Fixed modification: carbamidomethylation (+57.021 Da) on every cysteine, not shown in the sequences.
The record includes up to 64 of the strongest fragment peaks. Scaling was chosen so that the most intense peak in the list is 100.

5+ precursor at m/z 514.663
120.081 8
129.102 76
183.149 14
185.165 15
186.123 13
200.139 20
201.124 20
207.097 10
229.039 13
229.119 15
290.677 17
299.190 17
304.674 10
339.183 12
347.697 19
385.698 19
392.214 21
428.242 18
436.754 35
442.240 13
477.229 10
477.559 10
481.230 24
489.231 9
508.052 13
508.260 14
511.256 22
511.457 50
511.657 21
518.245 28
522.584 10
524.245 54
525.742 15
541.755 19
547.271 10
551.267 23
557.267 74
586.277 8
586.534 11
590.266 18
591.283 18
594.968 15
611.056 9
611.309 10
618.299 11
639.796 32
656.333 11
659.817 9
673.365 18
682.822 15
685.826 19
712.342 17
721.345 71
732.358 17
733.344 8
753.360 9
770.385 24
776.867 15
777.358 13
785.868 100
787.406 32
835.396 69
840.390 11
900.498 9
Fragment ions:
mz,ion
207.097,y2
392.214,y4
685.826,y12^2
721.345,y13^2
481.230,y13^3
785.868,y14^2
524.245,y14^3
835.396,y15^2
557.267,y15^3
594.968,y16^3
673.365,b6
787.406,b7
900.498,b8
489.231,y5-H2O
732.358,y7-H2O
733.344,y7-NH3
547.271,y10-NH3^2
611.309,y11-H2O^2
712.342,y13-H2O^2
776.867,y14-H2O^2
777.358,y14-NH3^2
656.333,b6-NH3
770.385,b7-NH3
385.698,b7-NH3^2
442.240,b8-NH3^2
511.256,precursor-NH3^5
186.123,internal GK
201.124,internal VE-CO
229.119,internal VE
120.081,immonium F
511.457,precursor-NH3^5 13C
511.657,precursor-NH3^5 13C2
Candidate: KVKEGMNIVEAMERFGSRN[Deamidated]GKTS [0.85]
Mods: deamidation on N19
Molecular formula: C107H181N33O36S2
Theoretical neutral mass: 2568.2788 Da
Bonds covered: 8 of 22
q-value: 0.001
Protein match: Peptidyl-prolyl cis-trans isomerase A (PPIA, P62937)
Taxon: Homo sapiens

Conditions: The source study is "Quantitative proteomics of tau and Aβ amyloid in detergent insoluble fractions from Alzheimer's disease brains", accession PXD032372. The biological source of the sample is Homo sapiens. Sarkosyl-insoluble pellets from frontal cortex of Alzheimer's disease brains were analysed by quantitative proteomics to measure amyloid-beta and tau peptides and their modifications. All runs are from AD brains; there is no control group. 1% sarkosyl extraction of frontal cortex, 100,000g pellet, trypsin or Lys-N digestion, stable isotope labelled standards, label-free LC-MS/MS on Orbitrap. Experimental condition: material: frontal cortex; clinical group: Alzheimer's disease. The protease used was Lys-N. Peptides were fragmented with HCD and the spectra were recorded on Orbitrap Eclipse.